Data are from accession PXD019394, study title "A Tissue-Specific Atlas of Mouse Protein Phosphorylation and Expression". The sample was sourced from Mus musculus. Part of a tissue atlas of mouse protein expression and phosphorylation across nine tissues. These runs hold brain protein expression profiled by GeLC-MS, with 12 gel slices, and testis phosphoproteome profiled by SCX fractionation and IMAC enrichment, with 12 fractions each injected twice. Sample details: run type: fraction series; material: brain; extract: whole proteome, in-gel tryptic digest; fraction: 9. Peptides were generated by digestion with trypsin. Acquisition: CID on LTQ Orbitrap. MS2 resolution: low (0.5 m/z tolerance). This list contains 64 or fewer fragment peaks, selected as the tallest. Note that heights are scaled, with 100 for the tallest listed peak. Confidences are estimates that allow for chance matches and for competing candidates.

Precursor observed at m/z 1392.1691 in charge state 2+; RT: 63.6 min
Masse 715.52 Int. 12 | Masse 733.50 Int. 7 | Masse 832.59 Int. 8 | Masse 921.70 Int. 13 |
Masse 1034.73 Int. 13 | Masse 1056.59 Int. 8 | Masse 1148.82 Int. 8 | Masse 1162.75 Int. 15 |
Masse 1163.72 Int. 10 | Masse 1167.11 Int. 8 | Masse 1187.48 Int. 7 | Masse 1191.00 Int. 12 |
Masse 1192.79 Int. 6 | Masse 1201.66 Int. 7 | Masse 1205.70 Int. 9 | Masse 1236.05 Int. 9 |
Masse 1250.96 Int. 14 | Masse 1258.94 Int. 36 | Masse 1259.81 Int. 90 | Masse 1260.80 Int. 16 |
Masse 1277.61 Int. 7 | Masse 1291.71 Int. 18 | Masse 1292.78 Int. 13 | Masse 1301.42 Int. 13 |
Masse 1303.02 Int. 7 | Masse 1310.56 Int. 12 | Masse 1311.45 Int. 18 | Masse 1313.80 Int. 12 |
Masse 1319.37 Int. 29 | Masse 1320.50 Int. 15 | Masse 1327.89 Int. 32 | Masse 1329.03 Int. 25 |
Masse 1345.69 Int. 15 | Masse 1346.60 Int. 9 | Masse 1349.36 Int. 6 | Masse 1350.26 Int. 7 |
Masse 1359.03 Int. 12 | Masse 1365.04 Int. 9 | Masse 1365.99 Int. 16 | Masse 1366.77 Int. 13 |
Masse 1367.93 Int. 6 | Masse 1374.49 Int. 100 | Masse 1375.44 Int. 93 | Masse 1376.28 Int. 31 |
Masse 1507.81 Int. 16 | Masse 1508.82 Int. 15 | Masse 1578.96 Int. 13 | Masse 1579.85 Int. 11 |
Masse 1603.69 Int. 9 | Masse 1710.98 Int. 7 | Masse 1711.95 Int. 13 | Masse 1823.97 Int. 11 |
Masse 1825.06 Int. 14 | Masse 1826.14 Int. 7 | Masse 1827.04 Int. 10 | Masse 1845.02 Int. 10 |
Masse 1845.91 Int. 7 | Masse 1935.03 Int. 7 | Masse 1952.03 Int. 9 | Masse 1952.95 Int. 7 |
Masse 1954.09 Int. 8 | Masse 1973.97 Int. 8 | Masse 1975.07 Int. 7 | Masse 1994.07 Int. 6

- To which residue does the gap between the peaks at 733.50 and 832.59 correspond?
  The match is valine (V): gap 99.09, residue mass 99.07.

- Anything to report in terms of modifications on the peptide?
  No, none.

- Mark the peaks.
    715.52 b6-H2O
  733.50 b6
  832.59 b7
  921.70 y8
  1034.73 y9
  1056.59 b9-H2O
  1162.75 y10
  1163.72 y10 M+1
  1187.48 b10-H2O
  1191.00 y21²⁺
  1205.70 b10
  1258.94 y22²⁺ or b11-H2O
  1291.71 y11
  1292.78 y11 M+1
  1327.89 y23²⁺
  1345.69 b12-H2O
  1346.60 b12-H2O M+1
  1507.81 y13
  1508.82 y13 M+1
  1578.96 y14
  1579.85 y14 M+1
  1603.69 b14-H2O
  1823.97 y16
  1825.06 y16 M+1
  1845.02 b16-H2O
  1935.03 y17-NH3
  1952.03 y17
  1952.95 y17 M+1
  1973.97 b17-H2O

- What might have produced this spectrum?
  EHHLSEVQNMASEEKLEQVLSSMK
Conf.: 99%
Other candidates: -

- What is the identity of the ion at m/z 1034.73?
  For m/z 1034.73, the assignment is y9: the last 9 residues (LEQVLSSMK), charge 1+.

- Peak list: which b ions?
  b6, b7 and b10.

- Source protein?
  Isocitrate dehydrogenase [NAD] subunit, mitochondrial (Idh3b, Q91VA7), residues 81 to 104.